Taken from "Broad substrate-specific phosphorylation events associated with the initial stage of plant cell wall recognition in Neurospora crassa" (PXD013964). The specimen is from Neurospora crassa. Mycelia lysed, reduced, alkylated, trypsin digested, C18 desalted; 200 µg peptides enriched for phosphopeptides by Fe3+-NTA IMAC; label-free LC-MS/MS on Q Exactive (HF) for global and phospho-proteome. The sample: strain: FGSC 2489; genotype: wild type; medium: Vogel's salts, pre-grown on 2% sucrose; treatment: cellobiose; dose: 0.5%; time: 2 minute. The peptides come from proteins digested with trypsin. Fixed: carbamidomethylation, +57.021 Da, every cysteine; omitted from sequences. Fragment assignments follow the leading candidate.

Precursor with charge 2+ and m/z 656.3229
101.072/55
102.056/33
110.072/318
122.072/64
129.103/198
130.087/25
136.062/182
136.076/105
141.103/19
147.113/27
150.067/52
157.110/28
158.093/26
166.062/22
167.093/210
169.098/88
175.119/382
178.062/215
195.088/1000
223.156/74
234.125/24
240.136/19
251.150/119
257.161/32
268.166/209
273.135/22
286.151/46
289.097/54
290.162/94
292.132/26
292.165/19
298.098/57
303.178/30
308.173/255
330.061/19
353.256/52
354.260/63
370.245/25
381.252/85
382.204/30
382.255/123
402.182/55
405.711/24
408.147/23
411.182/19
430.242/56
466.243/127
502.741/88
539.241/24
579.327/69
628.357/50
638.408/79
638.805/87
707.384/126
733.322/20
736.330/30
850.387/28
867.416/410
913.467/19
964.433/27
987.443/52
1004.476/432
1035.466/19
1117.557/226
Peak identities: y1+ +R (175.12) | y2+ +Q (303.18) | y3+ +Y (466.24) | y4+ +L (579.33) | y5+ +Q (707.38) | y6+ +C (867.42) | y7+ +H (1004.48) | y7++ (502.74) | y8+ +L (1117.56) | b2+ +GH (195.09) | b3+ +L (308.17) | b6+ +HCQ (733.32) | y1-H2O+ (157.11) | y1-NH3+ (158.09) | y2-NH3+ (286.15) | y6-NH3+ (850.39) | y7-NH3+ (987.44) | b3-H2O+ (290.16) | a2+ (167.09) | internal HL-CO (223.16) | internal HL (251.15) | internal CQ (289.10) | internal YQ (292.13) | internal HC (298.10) | internal CQL (402.18) | internal LHC (411.18) | internal LHCQ (539.24) | Imm-Q (101.07) | Imm-H (110.07) | Imm-Y (136.08)
Candidate peptides: {"GHLHCQLYQR": "99%"}
Error: +0.8 ppm
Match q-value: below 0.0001
Protein match: Thymidylate synthase (NCU10053, Q7S072)
Position in protein: 260-269
Protein's organism: Neurospora crassa
Neutral mass: 1310.631 Da
Stretches of unproven order: G1-H2